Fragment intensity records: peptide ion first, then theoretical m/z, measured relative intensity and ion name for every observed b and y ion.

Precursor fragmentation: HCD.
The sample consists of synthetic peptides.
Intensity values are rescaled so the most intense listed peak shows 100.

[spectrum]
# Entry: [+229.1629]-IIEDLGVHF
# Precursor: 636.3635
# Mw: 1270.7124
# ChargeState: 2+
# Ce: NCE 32
m/z,rel. int.,Ion
166.086,2.0,y1
303.145,59.0,y2
343.254,7.0,b1
402.214,2.0,y3
456.338,5.0,b2
459.235,2.0,y4
553.824,24.0,b8^2+
572.319,13.0,y5
585.381,5.0,b3
700.408,49.0,b4
813.492,12.0,b5
816.389,1.0,y7
870.513,93.0,b6
929.473,3.0,y8
969.582,100.0,b7

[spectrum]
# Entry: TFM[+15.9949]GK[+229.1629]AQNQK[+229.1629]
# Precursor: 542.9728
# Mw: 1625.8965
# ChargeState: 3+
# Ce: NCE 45
m/z,rel. int.,Ion
249.123,29.0,b2
376.276,100.0,y1
453.180,10.0,b4
504.334,52.0,y2
616.380,34.0,y7^2+
618.377,64.0,y3
746.436,13.0,y4
817.473,20.0,y5

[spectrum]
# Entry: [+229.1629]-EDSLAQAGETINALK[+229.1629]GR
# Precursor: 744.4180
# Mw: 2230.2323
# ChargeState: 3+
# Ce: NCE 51
m/z,rel. int.,Ion
175.119,23.0,y1
232.140,13.0,y2
359.213,30.0,b1
387.263,3.0,y5^2+
444.285,1.0,y6^2+
474.240,100.0,b2
561.272,99.0,b3
589.398,4.0,y3
674.356,64.0,b4
702.482,2.0,y4
745.393,34.0,b5
773.519,3.0,y5
873.452,10.0,b6
887.562,4.0,y6
944.489,3.0,b7
1000.646,2.0,y7
1001.510,2.0,b8
1101.694,2.0,y8
1287.758,1.0,y10
1358.795,1.0,y11

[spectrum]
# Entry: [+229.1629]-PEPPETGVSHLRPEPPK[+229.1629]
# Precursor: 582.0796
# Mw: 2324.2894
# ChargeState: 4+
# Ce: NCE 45
m/z,rel. int.,Ion
285.694,3.0,y3^2+
327.223,2.0,b1
376.276,24.0,y1
456.266,100.0,b2
473.328,18.0,y2
476.793,3.0,y6^2+
533.335,6.0,y7^2+
553.318,31.0,b3
570.381,26.0,y3
601.864,5.0,y8^2+
645.380,13.0,y9^2+
650.371,2.0,b4
694.914,3.0,y10^2+
699.424,1.0,y4
723.425,8.0,y11^2+
773.949,7.0,y12^2+
779.414,10.0,b5
796.477,8.0,y5
838.470,2.0,y13^2+
880.461,3.0,b6
886.996,2.0,y14^2+
937.483,6.0,b7

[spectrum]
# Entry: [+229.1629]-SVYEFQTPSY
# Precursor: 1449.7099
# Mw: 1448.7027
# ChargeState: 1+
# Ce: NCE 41
m/z,rel. int.,Ion
182.081,3.0,y1
269.113,5.0,y2
317.202,100.0,b1
366.166,6.0,y3
416.271,78.0,b2
579.334,62.0,b3
708.377,85.0,b4
855.445,12.0,b5
983.504,5.0,b6